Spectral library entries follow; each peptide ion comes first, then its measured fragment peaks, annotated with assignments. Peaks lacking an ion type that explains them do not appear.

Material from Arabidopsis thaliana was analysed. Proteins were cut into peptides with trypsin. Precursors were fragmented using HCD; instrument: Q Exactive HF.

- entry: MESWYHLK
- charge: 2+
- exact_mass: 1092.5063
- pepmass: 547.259
mz  intensity  Annotation
102.055  6  imm. E
104.053  79  imm. M
110.071  46  imm. H
129.102  27  y1-H2O
130.086  18  y1-NH3
136.076  20  imm. Y
147.113  25  y1
159.092  23  imm. W
233.096  100  a2
246.124  5  int(SW-CO)
251.149  25  int(HL)
260.197  18  y2
261.091  57  b2
274.117  5  int(SW)
348.123  8  b3
397.256  39  y3
487.209  6  int(WYH)
560.319  34  y4
574.241  28  int(SWYH)
746.395  23  y5
833.433  92  y6
944.456  13  y7-H2O
962.472  44  y7
END
Confidence: 0.99